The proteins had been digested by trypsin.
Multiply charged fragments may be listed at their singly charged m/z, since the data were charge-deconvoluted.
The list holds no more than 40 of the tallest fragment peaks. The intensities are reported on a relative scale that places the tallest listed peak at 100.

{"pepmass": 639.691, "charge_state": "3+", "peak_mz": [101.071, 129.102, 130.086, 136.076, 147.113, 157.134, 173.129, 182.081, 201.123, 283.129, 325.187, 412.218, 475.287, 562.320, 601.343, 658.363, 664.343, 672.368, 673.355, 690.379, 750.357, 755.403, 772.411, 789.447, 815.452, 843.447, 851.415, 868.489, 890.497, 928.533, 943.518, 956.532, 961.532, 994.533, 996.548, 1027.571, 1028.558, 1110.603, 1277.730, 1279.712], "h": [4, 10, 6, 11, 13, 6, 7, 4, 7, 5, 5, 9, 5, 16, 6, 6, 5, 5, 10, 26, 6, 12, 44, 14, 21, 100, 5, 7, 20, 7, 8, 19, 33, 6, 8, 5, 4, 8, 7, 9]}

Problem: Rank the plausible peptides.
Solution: RPIYAGNAIATVQSSAAVK
Assignment confidence: 99%

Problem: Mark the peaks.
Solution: 843.447 (b8); 772.411 (b7); 961.532 (y10); 690.379 (y7); 815.452 (a8); 890.497 (y9); 956.532 (b9); 562.320 (y6); 789.447 (y8); 147.113 (y1); 136.076 (immonium Y); 129.102 (y1-H2O); 673.355 (y7-NH3); 1110.603 (b11-H2O); 943.518 (y10-H2O); 928.533 (a9); 201.123 (internal TV); 173.129 (internal TV-CO); 601.343 (b5); 658.363 (b6); 130.086 (y1-NH3); 475.287 (y5); 1027.571 (b10); 672.368 (y7-H2O); 101.071 (immonium Q)

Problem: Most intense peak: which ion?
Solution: Assignment for m/z 843.447: b8, i.e. the first 8 residues (RPIYAGNA), charge 1+.

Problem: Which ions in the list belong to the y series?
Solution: y1, y5, y6, y7, y8, y9 and y10.